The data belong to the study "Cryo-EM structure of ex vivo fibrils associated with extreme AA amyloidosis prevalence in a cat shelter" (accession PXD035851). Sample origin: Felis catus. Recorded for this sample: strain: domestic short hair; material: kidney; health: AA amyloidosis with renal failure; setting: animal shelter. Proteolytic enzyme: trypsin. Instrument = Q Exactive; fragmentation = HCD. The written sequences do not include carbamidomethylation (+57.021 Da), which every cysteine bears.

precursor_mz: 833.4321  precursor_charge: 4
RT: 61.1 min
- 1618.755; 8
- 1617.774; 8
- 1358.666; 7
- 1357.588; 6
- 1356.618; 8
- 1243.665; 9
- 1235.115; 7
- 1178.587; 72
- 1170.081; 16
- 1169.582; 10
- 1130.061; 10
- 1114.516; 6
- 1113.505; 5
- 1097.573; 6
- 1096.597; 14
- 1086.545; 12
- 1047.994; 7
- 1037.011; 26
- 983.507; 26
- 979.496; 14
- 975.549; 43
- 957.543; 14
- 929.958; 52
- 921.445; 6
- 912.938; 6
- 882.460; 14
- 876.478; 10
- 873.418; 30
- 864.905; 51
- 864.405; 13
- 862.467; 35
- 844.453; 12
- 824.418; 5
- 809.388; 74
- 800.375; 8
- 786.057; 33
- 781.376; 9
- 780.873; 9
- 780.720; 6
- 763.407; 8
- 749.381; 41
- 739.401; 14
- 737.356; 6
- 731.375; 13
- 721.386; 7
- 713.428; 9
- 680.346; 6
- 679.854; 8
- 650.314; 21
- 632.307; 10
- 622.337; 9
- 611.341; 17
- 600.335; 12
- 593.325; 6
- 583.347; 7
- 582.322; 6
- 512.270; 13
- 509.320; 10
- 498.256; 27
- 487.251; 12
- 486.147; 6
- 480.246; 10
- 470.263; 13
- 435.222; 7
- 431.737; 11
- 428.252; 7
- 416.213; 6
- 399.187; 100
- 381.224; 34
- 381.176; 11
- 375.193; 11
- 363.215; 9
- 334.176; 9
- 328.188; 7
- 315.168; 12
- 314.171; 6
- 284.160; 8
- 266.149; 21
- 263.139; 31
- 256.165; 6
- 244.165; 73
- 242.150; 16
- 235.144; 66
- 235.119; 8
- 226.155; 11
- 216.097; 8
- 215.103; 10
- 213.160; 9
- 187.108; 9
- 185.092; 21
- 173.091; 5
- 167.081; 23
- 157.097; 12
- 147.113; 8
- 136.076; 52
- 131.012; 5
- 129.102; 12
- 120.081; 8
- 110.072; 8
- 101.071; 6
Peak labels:
147.113,y(1)
244.165,y(2)
381.224,y(3)
509.320,y(4)
882.460,y(7)
983.507,y(8)
1096.597,y(9)
1243.665,y(10)
622.337,y(10)^2+
679.854,y(11)^2+
737.356,y(12)^2+
780.873,y(13)^2+
1617.774,y(14)
809.388,y(14)^2+
873.418,y(15)^2+
929.958,y(16)^2+
979.496,y(17)^2+
1037.011,y(18)^2+
1086.545,y(19)^2+
1130.061,y(20)^2+
1178.587,y(21)^2+
786.057,y(21)^3+
1235.115,y(22)^2+
263.139,b(2)
334.176,b(3)
435.222,b(4)
650.314,b(6)
749.381,b(7)
862.467,b(8)
975.549,b(9)
129.102,y(1)-H2O
226.155,y(2)-H2O
363.215,y(3)-H2O
800.375,y(14)-H2O^2+
864.405,y(15)-H2O^2+
864.905,y(15)-NH3^2+
921.445,y(16)-NH3^2+
1169.582,y(21)-H2O^2+
1170.081,y(21)-NH3^2+
632.307,b(6)-H2O
731.375,b(7)-H2O
844.453,b(8)-H2O
957.543,b(9)-H2O
235.144,a(2)
721.386,a(7)
157.097,int PS-CO
167.081,int PS-H2O
173.091,int AT
185.092,int PS
187.108,int SV
213.160,int VL
215.103,int VD
216.097,int SQ
235.119,int HP
242.150,int LQ
266.149,int PSV-H2O
284.160,int PSV
314.171,int VDV
315.168,int SQV
328.188,int DVL
399.187,int PSVD
416.213,int TSQV
428.252,int SQVL
498.256,int PSVDV
611.341,int PSVDVL
101.071,Imm-Q
110.072,Imm-H
120.081,Imm-F
136.076,Imm-Y
781.376,y(13)^2+ 13C
Proposed sequence: YVATSQVLLPSVDVLQGSDDFLTCNVKHPK
Confidence in the match: 99%
Calculated monoisotopic mass: 3329.6966 Da | Mass error: +0.8 ppm | Explained intensity: 85% | Backbone bonds with an ion: 25 of 29 | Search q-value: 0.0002 | From protein: Ig-like domain-containing protein (A0ABI7Y275) | Protein positions: 42-71 | Species: Felis catus | Residues the ladder does not order: Y1-V2, S5-Q6, C24-V26